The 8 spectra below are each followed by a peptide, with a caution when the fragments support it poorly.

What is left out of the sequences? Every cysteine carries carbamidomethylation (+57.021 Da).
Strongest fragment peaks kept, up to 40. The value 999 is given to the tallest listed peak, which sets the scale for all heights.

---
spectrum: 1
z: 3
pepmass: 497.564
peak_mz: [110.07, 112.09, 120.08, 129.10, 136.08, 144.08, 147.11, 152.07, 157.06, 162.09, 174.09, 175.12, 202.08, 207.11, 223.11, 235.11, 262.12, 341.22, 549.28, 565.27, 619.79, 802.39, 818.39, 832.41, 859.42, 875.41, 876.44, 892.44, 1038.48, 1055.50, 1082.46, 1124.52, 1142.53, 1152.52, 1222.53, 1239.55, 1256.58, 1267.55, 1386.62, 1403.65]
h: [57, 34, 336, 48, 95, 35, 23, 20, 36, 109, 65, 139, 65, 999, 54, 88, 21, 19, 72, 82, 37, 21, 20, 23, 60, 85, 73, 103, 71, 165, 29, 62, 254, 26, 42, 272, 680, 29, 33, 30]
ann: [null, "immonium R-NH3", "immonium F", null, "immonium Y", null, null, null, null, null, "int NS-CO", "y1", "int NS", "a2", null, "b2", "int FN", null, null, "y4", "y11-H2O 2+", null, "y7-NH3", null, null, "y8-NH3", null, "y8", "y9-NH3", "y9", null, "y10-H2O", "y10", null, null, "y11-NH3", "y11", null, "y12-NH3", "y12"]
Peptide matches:
1) SFNSYGGGRP(ox)YNR | 65%

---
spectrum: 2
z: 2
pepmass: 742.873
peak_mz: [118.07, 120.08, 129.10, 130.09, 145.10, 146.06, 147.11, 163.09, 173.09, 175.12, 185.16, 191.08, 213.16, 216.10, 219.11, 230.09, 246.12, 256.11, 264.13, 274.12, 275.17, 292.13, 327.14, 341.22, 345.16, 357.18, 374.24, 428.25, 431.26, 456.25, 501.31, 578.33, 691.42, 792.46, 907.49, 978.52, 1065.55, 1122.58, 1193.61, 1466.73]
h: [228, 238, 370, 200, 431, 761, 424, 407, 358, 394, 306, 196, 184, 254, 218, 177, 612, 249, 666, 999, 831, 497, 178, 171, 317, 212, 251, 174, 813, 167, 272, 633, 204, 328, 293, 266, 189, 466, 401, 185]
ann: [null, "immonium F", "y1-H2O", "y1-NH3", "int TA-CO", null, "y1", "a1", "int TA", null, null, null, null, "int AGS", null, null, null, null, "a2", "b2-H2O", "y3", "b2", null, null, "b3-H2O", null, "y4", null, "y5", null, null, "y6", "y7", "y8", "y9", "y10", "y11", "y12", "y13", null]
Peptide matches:
1) W(kyn)TAGSADTLFGVGAK | 90%
Chemical formula: C66H101N17O22 | Intensity explained: 68%

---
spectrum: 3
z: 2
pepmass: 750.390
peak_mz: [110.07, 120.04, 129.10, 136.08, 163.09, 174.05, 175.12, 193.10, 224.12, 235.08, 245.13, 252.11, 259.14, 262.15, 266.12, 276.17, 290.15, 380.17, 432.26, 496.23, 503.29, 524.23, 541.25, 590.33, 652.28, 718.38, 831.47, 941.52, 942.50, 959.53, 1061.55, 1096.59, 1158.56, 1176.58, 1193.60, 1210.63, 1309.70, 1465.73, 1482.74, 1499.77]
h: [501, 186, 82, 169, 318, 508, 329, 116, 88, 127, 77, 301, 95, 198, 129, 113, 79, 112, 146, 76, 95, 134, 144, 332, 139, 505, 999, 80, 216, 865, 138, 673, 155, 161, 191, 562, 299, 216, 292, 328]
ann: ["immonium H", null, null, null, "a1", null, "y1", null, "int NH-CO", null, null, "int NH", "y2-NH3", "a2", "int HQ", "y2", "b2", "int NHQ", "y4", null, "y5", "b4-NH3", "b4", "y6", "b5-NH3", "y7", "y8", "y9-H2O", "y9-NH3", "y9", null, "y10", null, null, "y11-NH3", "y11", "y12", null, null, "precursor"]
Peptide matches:
1) W(kyn)VNHQLQSAGVTR | 90%
Chemical formula: C64H102N22O20 | Intensity explained: 78%

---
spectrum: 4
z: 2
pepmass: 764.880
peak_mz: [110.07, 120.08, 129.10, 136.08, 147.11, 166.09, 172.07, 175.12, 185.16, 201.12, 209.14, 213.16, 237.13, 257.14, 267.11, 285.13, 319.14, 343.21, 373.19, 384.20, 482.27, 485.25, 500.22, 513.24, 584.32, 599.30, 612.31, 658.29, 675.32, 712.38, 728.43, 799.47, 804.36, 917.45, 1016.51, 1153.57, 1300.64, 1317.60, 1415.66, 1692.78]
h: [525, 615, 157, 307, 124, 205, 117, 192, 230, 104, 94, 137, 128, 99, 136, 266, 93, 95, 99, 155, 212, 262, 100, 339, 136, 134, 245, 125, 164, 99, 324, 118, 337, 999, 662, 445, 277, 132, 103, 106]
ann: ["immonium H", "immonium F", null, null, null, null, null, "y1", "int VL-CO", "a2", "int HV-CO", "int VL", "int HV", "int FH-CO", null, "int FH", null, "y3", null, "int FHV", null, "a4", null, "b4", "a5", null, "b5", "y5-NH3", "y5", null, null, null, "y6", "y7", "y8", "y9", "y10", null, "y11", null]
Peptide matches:
1) LDFHVLEW(diox)NPAR | 85%
Chemical formula: C70H101N19O20 | Intensity explained: 73%

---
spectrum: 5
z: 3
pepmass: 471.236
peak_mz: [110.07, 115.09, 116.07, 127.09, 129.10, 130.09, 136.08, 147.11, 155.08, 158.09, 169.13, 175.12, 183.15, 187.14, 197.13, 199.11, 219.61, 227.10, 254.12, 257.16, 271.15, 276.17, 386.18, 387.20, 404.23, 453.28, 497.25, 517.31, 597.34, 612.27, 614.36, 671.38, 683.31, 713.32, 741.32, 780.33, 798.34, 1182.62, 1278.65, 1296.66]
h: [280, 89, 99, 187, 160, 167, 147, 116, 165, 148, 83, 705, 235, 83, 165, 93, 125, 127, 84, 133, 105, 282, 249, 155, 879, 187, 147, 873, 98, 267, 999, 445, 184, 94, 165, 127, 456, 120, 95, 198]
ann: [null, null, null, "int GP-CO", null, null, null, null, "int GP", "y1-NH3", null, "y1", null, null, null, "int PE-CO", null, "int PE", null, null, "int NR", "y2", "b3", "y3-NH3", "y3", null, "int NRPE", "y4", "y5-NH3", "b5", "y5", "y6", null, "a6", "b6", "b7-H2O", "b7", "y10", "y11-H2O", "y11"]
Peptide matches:
1) N(deam)NRPEEGPLQTR | 55%
2) NN(deam)RPEEGPLQTR | 45%
Same sequence; the site is what is uncertain.

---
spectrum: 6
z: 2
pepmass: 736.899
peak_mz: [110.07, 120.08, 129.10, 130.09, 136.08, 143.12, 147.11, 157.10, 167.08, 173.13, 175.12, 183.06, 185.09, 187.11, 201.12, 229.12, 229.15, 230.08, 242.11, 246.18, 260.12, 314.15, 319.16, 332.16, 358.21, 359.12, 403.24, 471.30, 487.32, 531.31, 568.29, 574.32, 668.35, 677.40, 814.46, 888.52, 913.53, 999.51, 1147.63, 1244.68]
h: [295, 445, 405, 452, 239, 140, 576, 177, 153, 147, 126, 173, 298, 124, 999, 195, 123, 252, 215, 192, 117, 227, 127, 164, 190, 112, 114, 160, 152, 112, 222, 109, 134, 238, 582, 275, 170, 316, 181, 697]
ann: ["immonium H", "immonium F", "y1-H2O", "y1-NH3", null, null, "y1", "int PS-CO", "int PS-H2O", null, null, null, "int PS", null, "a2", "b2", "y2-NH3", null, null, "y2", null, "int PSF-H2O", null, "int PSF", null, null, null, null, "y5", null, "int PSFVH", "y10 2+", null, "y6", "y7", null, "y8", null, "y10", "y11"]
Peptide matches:
1) DLPSFVHW(kyn)AGLVK | 90%
Chemical formula: C70H105N17O18 | Intensity explained: 70%

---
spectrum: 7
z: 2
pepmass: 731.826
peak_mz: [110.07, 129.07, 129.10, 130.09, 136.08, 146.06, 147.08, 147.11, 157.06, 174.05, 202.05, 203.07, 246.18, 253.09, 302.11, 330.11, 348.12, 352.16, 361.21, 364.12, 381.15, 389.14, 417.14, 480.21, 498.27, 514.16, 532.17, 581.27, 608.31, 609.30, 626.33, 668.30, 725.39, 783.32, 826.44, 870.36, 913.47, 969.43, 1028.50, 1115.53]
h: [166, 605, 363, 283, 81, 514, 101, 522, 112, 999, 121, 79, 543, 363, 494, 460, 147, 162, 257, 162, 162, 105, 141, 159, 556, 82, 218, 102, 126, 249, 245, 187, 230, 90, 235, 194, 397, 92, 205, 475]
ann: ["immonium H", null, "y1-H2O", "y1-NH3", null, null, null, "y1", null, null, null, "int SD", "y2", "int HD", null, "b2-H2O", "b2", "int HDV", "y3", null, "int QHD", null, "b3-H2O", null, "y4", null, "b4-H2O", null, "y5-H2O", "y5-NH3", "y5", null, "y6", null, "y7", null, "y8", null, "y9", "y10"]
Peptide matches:
1) EW(diox)SDSTVQHDVK | 90%
Chemical formula: C61H91N17O25 | Intensity explained: 61%

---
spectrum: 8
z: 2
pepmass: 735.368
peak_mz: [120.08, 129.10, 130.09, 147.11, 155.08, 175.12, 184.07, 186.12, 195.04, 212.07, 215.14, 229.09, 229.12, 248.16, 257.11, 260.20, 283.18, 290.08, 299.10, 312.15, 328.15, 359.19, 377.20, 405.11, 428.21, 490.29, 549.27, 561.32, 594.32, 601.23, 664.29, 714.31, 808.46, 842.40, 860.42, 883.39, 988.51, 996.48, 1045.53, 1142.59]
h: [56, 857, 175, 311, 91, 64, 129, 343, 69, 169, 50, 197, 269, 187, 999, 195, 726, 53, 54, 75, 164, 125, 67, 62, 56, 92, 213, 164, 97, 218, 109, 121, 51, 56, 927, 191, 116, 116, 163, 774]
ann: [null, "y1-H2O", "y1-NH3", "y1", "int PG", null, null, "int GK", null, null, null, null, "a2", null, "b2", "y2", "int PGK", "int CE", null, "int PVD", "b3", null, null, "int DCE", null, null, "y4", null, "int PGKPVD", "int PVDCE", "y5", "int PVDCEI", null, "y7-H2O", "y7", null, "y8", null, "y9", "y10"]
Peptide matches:
1) (fo)-DLAPGKPVDCEIK | 85%
Chemical formula: C63H104N16O22S | Intensity explained: 79%

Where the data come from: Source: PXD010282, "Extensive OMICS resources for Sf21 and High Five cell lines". Species in the dataset: Spodoptera frugiperda and Trichoplusia ni. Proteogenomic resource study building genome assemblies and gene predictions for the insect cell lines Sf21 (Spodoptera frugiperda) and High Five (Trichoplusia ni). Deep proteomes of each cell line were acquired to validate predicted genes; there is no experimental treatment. Proteins were subjected to digestion with trypsin. Charge deconvolution was applied to those fragments whose charge was readable.